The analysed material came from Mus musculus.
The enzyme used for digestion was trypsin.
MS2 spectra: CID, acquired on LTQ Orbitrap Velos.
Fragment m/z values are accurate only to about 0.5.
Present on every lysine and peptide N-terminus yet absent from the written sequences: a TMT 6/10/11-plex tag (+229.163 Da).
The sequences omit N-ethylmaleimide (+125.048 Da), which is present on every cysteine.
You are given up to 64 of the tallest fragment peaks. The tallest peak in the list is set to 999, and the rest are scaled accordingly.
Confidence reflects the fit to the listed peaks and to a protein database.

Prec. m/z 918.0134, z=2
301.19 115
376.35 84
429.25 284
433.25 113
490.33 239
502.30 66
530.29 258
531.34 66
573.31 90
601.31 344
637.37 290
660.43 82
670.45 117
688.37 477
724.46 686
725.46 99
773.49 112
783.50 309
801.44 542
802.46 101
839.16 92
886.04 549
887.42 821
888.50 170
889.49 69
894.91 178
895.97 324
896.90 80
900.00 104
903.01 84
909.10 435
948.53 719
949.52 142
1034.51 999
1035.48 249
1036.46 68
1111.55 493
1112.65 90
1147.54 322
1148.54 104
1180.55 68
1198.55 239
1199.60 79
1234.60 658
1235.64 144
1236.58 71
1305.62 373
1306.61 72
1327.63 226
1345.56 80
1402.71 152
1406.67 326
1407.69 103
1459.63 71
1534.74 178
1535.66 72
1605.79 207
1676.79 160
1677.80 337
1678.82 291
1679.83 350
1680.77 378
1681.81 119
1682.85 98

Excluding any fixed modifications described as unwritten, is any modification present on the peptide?
No, none.

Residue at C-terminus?
Lysine (K).

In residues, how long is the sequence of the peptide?
Residues: 13.

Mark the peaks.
[(376.35, "y1+ +K"), (433.25, "y2+ +G"), (490.33, "y3+ +G"), (637.37, "y4+ +F"), (724.46, "y5+ +S"), (887.42, "y6+ +Y"), (1034.51, "y7+ +F"), (1147.54, "y8+ +L"), (1234.60, "y9+ +S"), (1305.62, "y10+ +A"), (1406.67, "y11+ +T"), (1534.74, "y12+ +Q"), (301.19, "b1+ +A"), (429.25, "b2+ +Q"), (530.29, "b3+ +T"), (601.31, "b4+ +A"), (688.37, "b5+ +S"), (801.44, "b6+ +L"), (948.53, "b7+ +F"), (1111.55, "b8+ +Y"), (1198.55, "b9+ +S"), (1345.56, "b10+ +F"), (1402.71, "b11+ +G"), (1459.63, "b12+ +G"), (670.45, "b5-H2O+"), (783.50, "b6-H2O+"), (1180.55, "b9-H2O+"), (1327.63, "b10-H2O+"), (502.30, "a3+"), (573.31, "a4+"), (660.43, "a5+"), (909.10, "parent-H2O++"), (531.34, "b3+ M+1"), (725.46, "y5+ M+1"), (802.46, "b6+ M+1"), (888.50, "y6+ M+1"), (949.52, "b7+ M+1"), (1035.48, "y7+ M+1"), (1112.65, "b8+ M+1"), (1148.54, "y8+ M+1"), (1199.60, "b9+ M+1"), (1235.64, "y9+ M+1"), (1306.61, "y10+ M+1"), (1407.69, "y11+ M+1"), (1535.66, "y12+ M+1")]

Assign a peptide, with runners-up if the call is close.
AQTASLFYSFGGK
Probability: 99%

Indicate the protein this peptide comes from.
Translation factor Guf1, mitochondrial (Guf1, Q8C3X4), residues 102 to 114.

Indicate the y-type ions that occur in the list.
y1, y2, y3, y4, y5, y6, y7, y8, y9, y10, y11 and y12.